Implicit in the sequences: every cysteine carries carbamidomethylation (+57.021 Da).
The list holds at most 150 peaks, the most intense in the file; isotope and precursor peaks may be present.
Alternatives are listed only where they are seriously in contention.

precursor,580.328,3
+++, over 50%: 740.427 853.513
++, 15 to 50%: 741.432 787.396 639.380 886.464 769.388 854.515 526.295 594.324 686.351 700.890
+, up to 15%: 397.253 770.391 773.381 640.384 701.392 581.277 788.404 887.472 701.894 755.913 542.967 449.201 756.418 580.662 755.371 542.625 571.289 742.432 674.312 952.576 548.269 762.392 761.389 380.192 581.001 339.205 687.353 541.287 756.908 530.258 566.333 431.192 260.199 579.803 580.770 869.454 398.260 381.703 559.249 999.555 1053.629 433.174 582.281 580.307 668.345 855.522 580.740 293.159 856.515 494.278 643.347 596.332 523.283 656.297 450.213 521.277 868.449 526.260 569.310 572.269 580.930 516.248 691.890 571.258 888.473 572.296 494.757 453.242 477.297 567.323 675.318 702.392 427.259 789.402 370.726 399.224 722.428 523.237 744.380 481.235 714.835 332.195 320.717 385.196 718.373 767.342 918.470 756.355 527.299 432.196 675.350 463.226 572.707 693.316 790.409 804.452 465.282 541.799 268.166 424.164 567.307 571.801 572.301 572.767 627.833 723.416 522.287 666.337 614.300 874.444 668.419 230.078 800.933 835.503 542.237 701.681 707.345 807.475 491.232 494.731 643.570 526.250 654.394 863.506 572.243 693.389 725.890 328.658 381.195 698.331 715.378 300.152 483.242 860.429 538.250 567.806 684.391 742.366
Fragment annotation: 260.199 y2, 397.253 y3, 526.295 y4, 639.380 y5, 740.427 y6, 370.726 y6++, 853.513 y7, 427.259 y7++, 952.576 y8, 1053.629 y9, 700.890 y12++, 339.205 b3, 523.283 b5, 686.351 b6, 787.396 b7, 886.464 b8, 999.555 b9, 722.428 y6-H2O, 835.503 y7-H2O, 643.347 y11-H2O++, 691.890 y12-H2O++, 755.913 y13-H2O++, 804.452 y14-H2O++, 668.345 b6-H2O, 769.388 b7-H2O, 868.449 b8-H2O, 869.454 b8-NH3, 380.192 internal LEH, 449.201 internal PSYT, 548.269 internal PSYTV, 674.312 internal PQPSYT, 381.195 internal LEH isotope, 398.260 y3 isotope, 527.299 y4 isotope, 640.384 y5 isotope, 675.318 internal PQPSYT isotope, 687.353 b6 isotope, 701.392 y12++ isotope, 701.894 y12++ 2nd isotope, 702.392 y12++ 3rd isotope, 741.432 y6 isotope, 742.432 y6 2nd isotope, 756.418 y13-H2O++ isotope, 770.391 b7-H2O isotope, 788.404 b7 isotope, 789.402 b7 2nd isotope, 790.409 b7 3rd isotope, 854.515 y7 isotope, 855.522 y7 2nd isotope, 887.472 b8 isotope, 888.473 b8 2nd isotope
Proposed sequence: LPQPSYTVITLEHLK [0.98]
Mods: none | Molecular formula: C81H131N19O23 | Intensity explained: 63% | Backbone bonds with an ion: 10 of 14 | Neutral mass: 1737.962 Da | Order not fixed by the main ion series: L1-Q3, P4-S5, L14-K15

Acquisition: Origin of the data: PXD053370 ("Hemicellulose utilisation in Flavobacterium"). The sample under study is from Flavobacterium sp. F52. Sample details: strain: DSM2064 (UW101); material: whole cells; medium: minimal A medium with xyloglucan. Protein cleavage by trypsin. Tandem mass spectra were obtained on Orbitrap Fusion.